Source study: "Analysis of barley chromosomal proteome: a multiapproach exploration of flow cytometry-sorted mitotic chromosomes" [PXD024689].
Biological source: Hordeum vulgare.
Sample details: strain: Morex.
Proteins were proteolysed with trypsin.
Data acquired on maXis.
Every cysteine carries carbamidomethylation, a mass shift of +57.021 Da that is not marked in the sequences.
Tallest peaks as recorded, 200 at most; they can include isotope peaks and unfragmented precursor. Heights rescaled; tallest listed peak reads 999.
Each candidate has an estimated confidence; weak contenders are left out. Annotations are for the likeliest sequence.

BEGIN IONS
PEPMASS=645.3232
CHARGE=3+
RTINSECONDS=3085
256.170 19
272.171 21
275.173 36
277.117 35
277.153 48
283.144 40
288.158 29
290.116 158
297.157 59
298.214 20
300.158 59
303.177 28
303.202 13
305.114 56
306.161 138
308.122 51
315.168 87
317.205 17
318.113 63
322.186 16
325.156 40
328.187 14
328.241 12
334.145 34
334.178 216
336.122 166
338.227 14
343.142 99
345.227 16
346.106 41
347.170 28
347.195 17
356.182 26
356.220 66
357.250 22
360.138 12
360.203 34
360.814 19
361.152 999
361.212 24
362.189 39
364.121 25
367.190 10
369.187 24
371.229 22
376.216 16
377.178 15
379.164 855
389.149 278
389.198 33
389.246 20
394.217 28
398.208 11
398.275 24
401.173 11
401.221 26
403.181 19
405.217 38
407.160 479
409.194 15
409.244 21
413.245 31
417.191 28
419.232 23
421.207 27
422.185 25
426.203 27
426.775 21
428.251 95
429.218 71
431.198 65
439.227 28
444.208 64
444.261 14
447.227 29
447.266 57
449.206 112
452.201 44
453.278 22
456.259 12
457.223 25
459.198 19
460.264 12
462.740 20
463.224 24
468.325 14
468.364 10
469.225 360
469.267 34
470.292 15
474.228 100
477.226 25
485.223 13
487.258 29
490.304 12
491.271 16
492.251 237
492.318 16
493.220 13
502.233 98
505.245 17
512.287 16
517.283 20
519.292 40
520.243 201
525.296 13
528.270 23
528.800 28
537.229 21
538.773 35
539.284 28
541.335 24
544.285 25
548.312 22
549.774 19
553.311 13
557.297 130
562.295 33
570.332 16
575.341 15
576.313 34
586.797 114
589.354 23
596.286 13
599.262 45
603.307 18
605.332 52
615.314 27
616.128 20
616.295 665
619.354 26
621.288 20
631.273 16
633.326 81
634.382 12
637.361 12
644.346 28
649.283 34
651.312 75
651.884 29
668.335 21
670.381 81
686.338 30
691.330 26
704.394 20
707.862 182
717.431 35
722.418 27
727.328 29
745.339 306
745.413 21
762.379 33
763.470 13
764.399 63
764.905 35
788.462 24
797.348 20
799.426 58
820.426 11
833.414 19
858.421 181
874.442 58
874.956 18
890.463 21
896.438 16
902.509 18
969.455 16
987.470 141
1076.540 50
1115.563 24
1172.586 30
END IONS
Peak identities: 306.161: y2 | 469.225: y3 | 616.295: y4 | 745.339: y5 | 858.421: y6 | 987.470: y7 | 1115.563: y8 | 1172.586: y9 | 586.797: y9^2 | 651.312: y10^2 | 707.862: y11^2 | 764.399: y12^2 | 874.442: y14^2 | 407.160: b4 | 520.243: b5 | 633.326: b6 | 762.379: b7 | 1076.540: b10 | 538.773: b10^2 | 452.201: y3-NH3 | 599.262: y4-NH3 | 727.328: y5-H2O | 421.207: y6-NH3^2 | 969.455: y7-H2O | 485.223: y7-H2O^2 | 549.774: y8-NH3^2 | 389.149: b4-H2O | 502.233: b5-H2O | 615.314: b6-H2O | 379.164: a4 | 492.251: a5 | 605.332: a6 | 297.157: internal-EGK-H2O | 300.158: internal-LEG | 315.168: internal-EGK | 334.178: internal-GYI | 336.122: internal-DGY | 356.220: internal-ILE | 371.229: internal-KEL | 413.245: internal-ILEG | 428.251: internal-LEGK | 447.266: internal-GYIL | 449.206: internal-DGYI | 764.905: y12^2 13C
Interpretation: ADGYILEGKELEFYMR
Confidence: almost certain, 99%
Alternatives: -
PTMs: none | Molecular formula: C88H132N20O27S | Calculated mass: 1932.9292 Da | Mass error: +9.6 ppm | Intensity explained: 57% | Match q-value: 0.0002 | Protein: 40S ribosomal protein S8 (F2D483) | Residues: 198-213 | Species: Hordeum vulgare | Precursor neutral mass: 1932.948 Da